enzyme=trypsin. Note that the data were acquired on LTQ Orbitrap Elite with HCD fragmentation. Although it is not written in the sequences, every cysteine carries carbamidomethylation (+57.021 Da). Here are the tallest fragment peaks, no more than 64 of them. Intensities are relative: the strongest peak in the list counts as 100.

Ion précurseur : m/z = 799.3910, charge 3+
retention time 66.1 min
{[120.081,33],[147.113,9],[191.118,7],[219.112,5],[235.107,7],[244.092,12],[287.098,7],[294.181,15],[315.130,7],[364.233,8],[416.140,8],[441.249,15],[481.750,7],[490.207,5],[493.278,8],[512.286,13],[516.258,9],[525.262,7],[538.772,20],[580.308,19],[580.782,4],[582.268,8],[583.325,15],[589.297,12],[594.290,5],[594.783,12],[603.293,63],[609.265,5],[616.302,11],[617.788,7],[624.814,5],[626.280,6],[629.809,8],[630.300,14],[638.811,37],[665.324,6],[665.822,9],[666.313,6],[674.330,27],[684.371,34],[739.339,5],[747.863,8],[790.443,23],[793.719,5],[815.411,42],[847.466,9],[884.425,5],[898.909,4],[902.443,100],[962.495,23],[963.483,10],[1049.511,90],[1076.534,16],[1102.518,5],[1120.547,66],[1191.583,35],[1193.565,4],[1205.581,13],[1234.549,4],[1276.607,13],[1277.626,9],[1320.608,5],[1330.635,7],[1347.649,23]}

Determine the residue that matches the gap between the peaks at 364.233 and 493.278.
Gap of 129.045 observed, consistent with residue mass 129.043 for glutamate (E).

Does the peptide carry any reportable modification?
None to report.

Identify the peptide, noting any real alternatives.
  IIHESPLGDNEAAFSMTAAFFK	almost certain

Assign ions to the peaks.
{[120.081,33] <imm F>,[147.113,9] <y1>,[191.118,7] <internal AF-28>,[219.112,5] <internal AF>,[235.107,7] <internal FS>,[244.092,12] <internal NE>,[287.098,7] <internal GDN>,[294.181,15] <y2>,[315.130,7] <internal NEA>,[364.233,8] <b3>,[416.140,8] <internal GDNE>,[441.249,15] <y3>,[481.750,7] <b9^2>,[490.207,5] <?>,[493.278,8] <b4>,[512.286,13] <y4>,[516.258,9] <y9-18^2>,[525.262,7] <y9^2>,[538.772,20] <b10^2>,[580.308,19] <b5>,[580.782,4] <?>,[582.268,8] <?>,[583.325,15] <y5>,[589.297,12] <?>,[594.290,5] <b11-18^2>,[594.783,12] <b11-17^2>,[603.293,63] <b11^2>,[609.265,5] <?>,[616.302,11] <?>,[617.788,7] <?>,[624.814,5] <?>,[626.280,6] <internal PLGDNE>,[629.809,8] <b12-18^2>,[630.300,14] <b12-17^2>,[638.811,37] <b12^2>,[665.324,6] <b13-18^2>,[665.822,9] <b13-17^2>,[666.313,6] <?>,[674.330,27] <b13^2>,[684.371,34] <y6>,[739.339,5] <?>,[747.863,8] <b14^2>,[790.443,23] <b7>,[793.719,5] <p-17^3>,[815.411,42] <y7>,[847.466,9] <b8>,[884.425,5] <y8-18>,[898.909,4] <b17-17^2>,[902.443,100] <y8>,[962.495,23] <b9>,[963.483,10] <?>,[1049.511,90] <y9>,[1076.534,16] <b10>,[1102.518,5] <?>,[1120.547,66] <y10>,[1191.583,35] <y11>,[1193.565,4] <?>,[1205.581,13] <b11>,[1234.549,4] <?>,[1276.607,13] <b12>,[1277.626,9] <?>,[1320.608,5] <?>,[1330.635,7] <b13-17>,[1347.649,23] <b13>}